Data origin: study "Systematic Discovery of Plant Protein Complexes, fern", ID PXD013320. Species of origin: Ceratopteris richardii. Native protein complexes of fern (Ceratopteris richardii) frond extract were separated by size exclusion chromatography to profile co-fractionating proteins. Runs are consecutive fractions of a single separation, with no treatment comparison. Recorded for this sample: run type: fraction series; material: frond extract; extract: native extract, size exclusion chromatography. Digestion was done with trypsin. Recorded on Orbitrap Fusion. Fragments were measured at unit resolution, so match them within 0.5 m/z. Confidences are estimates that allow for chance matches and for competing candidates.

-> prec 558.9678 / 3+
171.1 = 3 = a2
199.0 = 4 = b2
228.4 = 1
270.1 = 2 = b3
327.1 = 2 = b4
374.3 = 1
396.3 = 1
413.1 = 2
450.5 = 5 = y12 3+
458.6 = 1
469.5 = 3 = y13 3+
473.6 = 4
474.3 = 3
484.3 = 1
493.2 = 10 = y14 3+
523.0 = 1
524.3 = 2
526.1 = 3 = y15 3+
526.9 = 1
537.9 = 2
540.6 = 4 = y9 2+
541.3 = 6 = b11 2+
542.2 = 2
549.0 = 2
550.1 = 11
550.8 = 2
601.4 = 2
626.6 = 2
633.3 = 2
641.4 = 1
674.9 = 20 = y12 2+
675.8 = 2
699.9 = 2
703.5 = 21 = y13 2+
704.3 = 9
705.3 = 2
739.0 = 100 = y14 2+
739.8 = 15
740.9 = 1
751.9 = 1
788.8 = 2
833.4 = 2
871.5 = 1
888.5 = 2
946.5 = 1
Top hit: VVAGPGDKPM[Oxidation]IGVQYK
Estimated probability: 0.99
PTMs: oxidation on M10 | Molecular formula: C75H123N19O22S | Monoisotopic mass: 1673.8811 Da | Explained intensity: 68% | Bond coverage: 6 of 15 | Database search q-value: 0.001 | Neutral mass: 1673.882 Da